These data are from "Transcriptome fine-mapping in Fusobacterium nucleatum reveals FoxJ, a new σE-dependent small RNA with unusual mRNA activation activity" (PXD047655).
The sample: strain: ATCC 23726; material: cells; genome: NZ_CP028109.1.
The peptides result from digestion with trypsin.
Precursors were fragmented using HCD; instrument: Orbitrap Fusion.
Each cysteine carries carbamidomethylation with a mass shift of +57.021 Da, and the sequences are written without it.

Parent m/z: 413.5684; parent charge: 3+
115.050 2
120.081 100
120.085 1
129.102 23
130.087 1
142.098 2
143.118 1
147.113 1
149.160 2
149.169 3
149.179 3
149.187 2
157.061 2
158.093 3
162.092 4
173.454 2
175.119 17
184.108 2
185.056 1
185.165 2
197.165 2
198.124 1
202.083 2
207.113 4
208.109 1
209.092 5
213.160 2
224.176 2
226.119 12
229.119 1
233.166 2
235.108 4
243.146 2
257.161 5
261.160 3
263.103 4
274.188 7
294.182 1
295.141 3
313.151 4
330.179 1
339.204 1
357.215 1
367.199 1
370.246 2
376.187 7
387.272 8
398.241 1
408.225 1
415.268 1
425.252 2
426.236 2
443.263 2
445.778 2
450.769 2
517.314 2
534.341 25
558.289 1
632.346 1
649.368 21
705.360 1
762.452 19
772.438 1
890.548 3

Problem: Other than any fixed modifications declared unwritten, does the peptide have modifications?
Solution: Modifications to report: none.

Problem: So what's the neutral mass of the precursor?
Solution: Mass (neutral) 1237.683 Da, computed as (m/z − 1.00728) × 3.

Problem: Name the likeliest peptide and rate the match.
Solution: FSNKLDFLVR
Assignment confidence: secure, 99%
Other possibilities: none

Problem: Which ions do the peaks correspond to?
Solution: imm F 120.08 | y4 534.34 | y5 649.37 | y6 762.45 | y1 175.12 | y3 387.27 | y2 274.19 | internal-LDF 376.19 | y2-NH3 257.16 | a2 207.11 | internal-DF 263.10 | b2 235.11 | y7 890.55 | y1-NH3 158.09 | internal-FL 261.16 | internal-FL-CO 233.17 | internal-LV-CO 185.17 | internal-LV 213.16 | internal-SNKL 443.26 | y3-NH3 370.25 | internal-SN 202.08 | internal-NK 243.15 | y4-NH3 517.31 | y7++ 445.78 | internal-LD 229.12 | y5-NH3 632.35 | internal-KLD 357.22 | internal-SNK 330.18 | b6 705.36

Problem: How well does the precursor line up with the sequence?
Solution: The m/z calculates to 413.5679, so the error is +1.2 ppm.

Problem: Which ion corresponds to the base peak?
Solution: At m/z 120.081 the ion is imm F, which denotes the immonium ion of phenylalanine.

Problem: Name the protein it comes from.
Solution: TIGR00255 family protein (HMPREF0397_1846, D5RF61), residues 102 to 111.